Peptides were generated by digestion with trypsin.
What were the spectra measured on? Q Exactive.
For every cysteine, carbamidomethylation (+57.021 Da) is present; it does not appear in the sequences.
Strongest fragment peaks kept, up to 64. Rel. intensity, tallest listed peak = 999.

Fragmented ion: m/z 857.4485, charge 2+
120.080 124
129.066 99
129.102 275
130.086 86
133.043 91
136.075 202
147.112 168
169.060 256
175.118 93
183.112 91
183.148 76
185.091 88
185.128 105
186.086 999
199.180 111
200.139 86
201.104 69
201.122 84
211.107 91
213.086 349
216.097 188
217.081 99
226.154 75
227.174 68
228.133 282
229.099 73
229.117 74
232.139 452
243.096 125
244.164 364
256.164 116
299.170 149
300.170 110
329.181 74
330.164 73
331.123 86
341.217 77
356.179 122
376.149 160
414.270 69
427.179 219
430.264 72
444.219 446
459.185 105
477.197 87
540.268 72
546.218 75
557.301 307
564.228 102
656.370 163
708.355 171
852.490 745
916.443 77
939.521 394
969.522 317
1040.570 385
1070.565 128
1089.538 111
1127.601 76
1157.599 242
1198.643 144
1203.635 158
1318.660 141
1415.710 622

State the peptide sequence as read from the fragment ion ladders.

The precursor is at m/z 857.4485, its charge is 2+, and its neutral mass is 1712.882 Da.

y ions, from the C-terminus, starting at water plus a proton (19.018):
y1 175.118: +156.100 = R
y2 232.139: +57.021 = G
y4 444.219: +212.080 = perhaps D + P (order unknown)
y5 557.301: +113.082 = L/I
y6 656.370: +99.069 = V
y8 852.490: +196.120 = perhaps P + V (order unknown)
y9 939.521: +87.031 = S
y10 1040.570: +101.049 = T
y11 1203.635: +163.065 = Y
y12 1318.660: +115.025 = D
y13 1415.710: +97.050 = P
End of the y ladder to MH+: 298.18 = a stretch that the mass alone does not identify

Starting from a proton (1.007), the b series reads from the N-terminus:
b2 186.086: +185.079 = perhaps A + N, or G + Q (order unknown)
b3 299.170: +113.084 = L/I

These singly charged ions give only part of the sequence: <gap 185.079>LPDYTS<gap 196.120>VL<gap 212.080>GR. Read L as L or I.

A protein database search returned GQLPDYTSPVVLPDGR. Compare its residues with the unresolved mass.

GQ weighs 185.080, for the gap of 185.079.
PV weighs 196.121, for the gap of 196.120.
PD weighs 212.080, for the gap of 212.080.
Peptide mass: 1712.873 Da (calculated).

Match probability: 90%
Identified fragments:
* 136.08 = immonium Y
* 169.06 = b2-NH3
* 175.12 = y1
* 185.09 = int(SP)
* 186.09 = b2
* 213.09 = int(PD)
* 232.14 = y2
* 299.17 = b3
* 376.15 = int(PDY)
* 444.22 = y4
* 477.20 = int(PDYT)
* 557.30 = y5
* 564.23 = int(PDYTS)
* 656.37 = y6
* 708.36 = y13(2+)
* 852.49 = y8
* 939.52 = y9
* 1040.57 = y10
* 1203.64 = y11
* 1318.66 = y12
* 1415.71 = y13